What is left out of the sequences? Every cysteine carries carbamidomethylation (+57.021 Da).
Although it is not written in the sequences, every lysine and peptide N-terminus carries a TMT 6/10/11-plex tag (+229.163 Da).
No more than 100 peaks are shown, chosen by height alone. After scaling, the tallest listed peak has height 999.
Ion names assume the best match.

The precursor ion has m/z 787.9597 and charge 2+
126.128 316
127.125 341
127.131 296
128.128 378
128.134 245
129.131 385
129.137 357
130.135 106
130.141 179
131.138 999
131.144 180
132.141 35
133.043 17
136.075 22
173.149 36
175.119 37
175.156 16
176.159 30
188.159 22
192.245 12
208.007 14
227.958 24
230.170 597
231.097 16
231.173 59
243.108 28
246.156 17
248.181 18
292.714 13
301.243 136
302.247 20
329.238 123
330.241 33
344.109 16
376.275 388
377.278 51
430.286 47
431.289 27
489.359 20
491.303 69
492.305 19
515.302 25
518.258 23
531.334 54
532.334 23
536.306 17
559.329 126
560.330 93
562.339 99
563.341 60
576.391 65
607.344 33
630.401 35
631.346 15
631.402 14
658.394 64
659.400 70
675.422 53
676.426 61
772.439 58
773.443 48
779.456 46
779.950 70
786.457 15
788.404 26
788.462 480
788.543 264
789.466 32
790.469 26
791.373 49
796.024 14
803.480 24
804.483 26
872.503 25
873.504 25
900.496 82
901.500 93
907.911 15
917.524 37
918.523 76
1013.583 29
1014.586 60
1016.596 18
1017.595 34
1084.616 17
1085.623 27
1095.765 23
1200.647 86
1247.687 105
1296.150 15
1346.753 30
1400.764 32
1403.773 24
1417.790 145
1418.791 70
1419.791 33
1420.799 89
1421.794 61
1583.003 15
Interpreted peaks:
376.28	y1
491.30	y2
562.34	y3
675.42	y4
803.48	y5
917.52	y6
1016.60	y7
329.24	b1
430.29	b2
559.33	b3
658.39	b4
772.44	b5
900.50	b6
1013.58	b7
1084.62	b8
301.24	a1
531.33	a3
630.40	a4
872.50	a6
230.17	intact tag
126.13	tag reporter
127.13	tag reporter
127.13	tag reporter
128.13	tag reporter
128.13	tag reporter
129.13	tag reporter
129.14	tag reporter
130.14	tag reporter
130.14	tag reporter
131.14	tag reporter
131.14	tag reporter
132.14	tag reporter iso1
231.17	intact tag iso1
302.25	a1 iso1
330.24	b1 iso1
377.28	y1 iso1
431.29	b2 iso1
492.31	y2 iso1
532.33	a3 iso1
560.33	b3 iso1
563.34	y3 iso1
631.40	a4 iso1
773.44	b5 iso1
873.50	a6 iso1
901.50	b6 iso1
Top hit: VTEVNQLADK (prob. 99%)
Formula: C63[13C]8H121N15[15N]2O22 | Monoisotopic mass: 1573.9081 Da | Precursor error: -2.1 ppm | Intensity explained: 71% | Backbone bonds with an ion: 9 of 9 | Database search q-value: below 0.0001 | Source protein: Spectrin alpha chain (alpha-Spec, P13395) | Position in protein: 208-217 | Species: Drosophila melanogaster | Observed mass: 1573.905 Da | Order taken from the database: none

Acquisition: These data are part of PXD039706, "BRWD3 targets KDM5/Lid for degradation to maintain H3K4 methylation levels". Organism: Drosophila melanogaster. The sample: material: embryos; time: 18-24 h after egg laying; extract: anti-HA immunoprecipitation; mixed conditions: BRWD3-HA IP and Oregon-R control IP, 3 replicates each. Cleavage enzyme: trypsin. The fragmentation method was HCD, and the measurements were made on Orbitrap Fusion.